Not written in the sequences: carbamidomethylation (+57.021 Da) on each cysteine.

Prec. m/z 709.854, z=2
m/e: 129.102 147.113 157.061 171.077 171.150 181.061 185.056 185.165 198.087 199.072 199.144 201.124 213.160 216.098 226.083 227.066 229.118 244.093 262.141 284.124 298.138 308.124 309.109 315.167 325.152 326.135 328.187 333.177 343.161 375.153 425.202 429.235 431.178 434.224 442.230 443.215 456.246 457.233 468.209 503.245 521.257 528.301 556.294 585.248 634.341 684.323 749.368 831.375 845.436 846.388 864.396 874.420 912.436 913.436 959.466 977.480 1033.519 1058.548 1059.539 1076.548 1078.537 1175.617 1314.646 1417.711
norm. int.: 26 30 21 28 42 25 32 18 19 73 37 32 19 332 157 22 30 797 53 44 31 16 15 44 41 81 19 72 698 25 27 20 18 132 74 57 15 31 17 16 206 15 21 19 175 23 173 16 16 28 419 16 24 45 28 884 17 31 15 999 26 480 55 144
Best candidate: NEVVLDDLSTADK
ID confidence: secure, 99%
Modified residues: none; Formula: C59H99N15O25; Theoretical neutral mass: 1417.6937 Da; Intensity explained: 88%; Bond coverage: 11 of 12; Observed mass: 1417.693 Da; Stretches of unproven order: N1-E2
Annotated peaks: y1+ at 147.113 | y2+ at 262.141 | y3+ at 333.177 | y4+ at 434.224 | y5+ at 521.257 | y6+ at 634.341 | y7+ at 749.368 | y8+ at 864.396 | y9+ at 977.480 | y10+ at 1076.548 | y11+ at 1175.617 | b2+ at 244.093 | b3+ at 343.161 | b4+ at 442.230 | y1-H2O+ at 129.102 | y5-H2O+ at 503.245 | y8-H2O+ at 846.388 | y9-H2O+ at 959.466 | b2-H2O+ at 226.083 | b2-NH3+ at 227.066 | b3-H2O+ at 325.152 | b3-NH3+ at 326.135 | b4-NH3+ at 425.202 | a2+ at 216.098 | a3+ at 315.167 | internal-VV-CO at 171.150 | internal-VL-CO at 185.165 | internal-VV at 199.144 | internal-LS at 201.124 | internal-VL at 213.160 | internal-EV at 229.118 | internal-EVV at 328.187 | internal-STAD at 375.153 | internal-DDLS at 431.178 | internal-VLDD at 443.215 | internal-LDDL at 457.233

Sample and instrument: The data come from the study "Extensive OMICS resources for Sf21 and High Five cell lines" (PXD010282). The study's record names Spodoptera frugiperda and Trichoplusia ni. Experimental condition: strain: High Five; material: cells; extract: tryptic peptides, high pH reversed-phase prefractionated; method: MaxQuant Andromeda peak list, HCD FTMS. Proteolysis was carried out with trypsin. Processing: isotope clusters collapsed and converted to charge 1; other peaks left as measured.